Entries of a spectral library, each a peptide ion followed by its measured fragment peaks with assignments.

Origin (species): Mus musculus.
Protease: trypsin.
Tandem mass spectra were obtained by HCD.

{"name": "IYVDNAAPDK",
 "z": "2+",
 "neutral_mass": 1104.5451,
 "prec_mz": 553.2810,
 "data": [[136.075, 31, "immonium Y"], [147.113, 11, "y1+"], [148.199, 9], [151.182, 11], [152.350, 10], [160.043, 13], [173.442, 100], [178.053, 37], [210.025, 19], [249.161, 30, "a2+"], [260.729, 10], [277.156, 17, "b2+"], [285.971, 11], [359.193, 45, "y3+"], [430.229, 13, "y4+"], [501.264, 14, "y5+"], [615.304, 16, "y6+"], [616.327, 17], [730.349, 13, "y7+"], [796.360, 21], [829.409, 43, "y8+"], [952.442, 13], [991.144, 12], [992.464, 17, "y9+"]]}
Confidence: almost certain

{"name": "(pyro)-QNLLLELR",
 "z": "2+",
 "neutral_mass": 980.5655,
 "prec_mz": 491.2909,
 "data": [[120.081, 44], [124.752, 11], [132.990, 10], [141.294, 10], [141.704, 10], [148.049, 24], [148.058, 44], [148.071, 74], [148.081, 21], [173.438, 100], [186.974, 12], [288.204, 34, "y2+"], [311.168, 15], [339.165, 28, "b3+"], [364.338, 15], [417.247, 27, "y3+"], [420.557, 15], [530.330, 61, "y4+"], [531.340, 14], [643.416, 37, "y5+"], [733.960, 13], [929.826, 17]]}
Confidence: almost certain

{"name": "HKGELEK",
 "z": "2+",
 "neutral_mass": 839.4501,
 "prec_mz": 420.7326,
 "data": [[129.092, 6], [129.102, 100, "y1-H2O+"], [130.087, 37, "y1-NH3+"], [147.113, 37, "y1+"], [173.442, 39], [186.124, 6, "internal KG"], [226.119, 11], [240.134, 11], [248.151, 15, "b2-H2O+"], [250.400, 8], [254.631, 6], [258.145, 22, "y2-H2O+"], [266.161, 23, "b2+"], [269.161, 17], [276.156, 11, "y2+"], [283.335, 8], [300.155, 12, "internal GEL"], [389.242, 9, "y3+"], [400.259, 9], [429.200, 8, "internal GELE"], [434.217, 8, "b4-H2O+"], [452.225, 20, "b4+"], [477.567, 7], [529.291, 8], [537.323, 8], [557.296, 18, "y5-H2O+"], [563.261, 9], [565.309, 13, "b5+"], [575.305, 40, "y5+"], [694.346, 9, "b6+"], [703.402, 30, "y6+"], [716.324, 9]]}
Confidence: almost certain

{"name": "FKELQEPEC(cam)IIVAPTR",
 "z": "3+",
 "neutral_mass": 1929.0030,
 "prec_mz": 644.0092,
 "data": [[120.080, 11, "immonium F"], [120.089, 3], [123.826, 3], [129.102, 14], [132.027, 3], [133.043, 7, "immonium C(cam)"], [141.000, 4], [147.113, 6], [153.476, 3], [173.443, 36], [175.120, 6, "y1+"], [178.053, 7], [184.145, 5], [199.109, 4, "internal PT"], [210.025, 11], [216.133, 5], [218.150, 6], [227.103, 11, "internal EP"], [242.148, 3], [244.130, 4], [246.127, 8], [274.119, 4], [276.170, 6, "b2+"], [319.141, 6], [356.192, 15, "y3-NH3+"], [373.219, 21, "y3+"], [387.134, 11, "internal PEC(cam)"], [418.230, 5], [427.233, 8, "y4-NH3+"], [444.258, 46, "y4+"], [500.224, 6], [516.250, 7, "internal EC(cam)II"], [543.326, 100, "y5+"], [628.333, 4], [629.337, 7, "b5-NH3+"], [646.356, 6, "b5+"], [656.411, 74, "y6+"], [670.377, 7], [706.827, 4], [769.493, 19, "y7+"], [773.435, 7], [775.407, 21, "b6+"], [785.342, 4], [929.520, 7, "y8+"], [1001.502, 7, "b8+"], [1161.526, 11, "b9+"], [1275.622, 7], [1579.665, 4]]}
Confidence: almost certain

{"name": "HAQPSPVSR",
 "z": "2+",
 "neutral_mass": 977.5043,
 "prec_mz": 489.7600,
 "data": [[129.102, 46], [158.093, 12, "y1-NH3+"], [173.431, 41], [173.450, 17], [175.119, 19, "y1+"], [181.108, 20, "a2+"], [209.104, 51, "b2+"], [230.077, 8], [232.141, 15], [258.145, 21], [276.155, 22], [302.129, 7], [315.322, 8], [319.149, 46, "b3-H2O+"], [337.162, 9, "b3+"], [391.180, 13], [414.795, 11], [458.277, 11, "y4+"], [541.329, 10], [576.276, 12], [577.274, 21], [642.355, 100, "y6+"], [706.324, 11], [748.371, 15], [753.392, 22, "y7-NH3+"], [754.384, 11], [770.411, 39, "y7+"], [841.459, 70, "y8+"], [842.448, 18]]}
Confidence: almost certain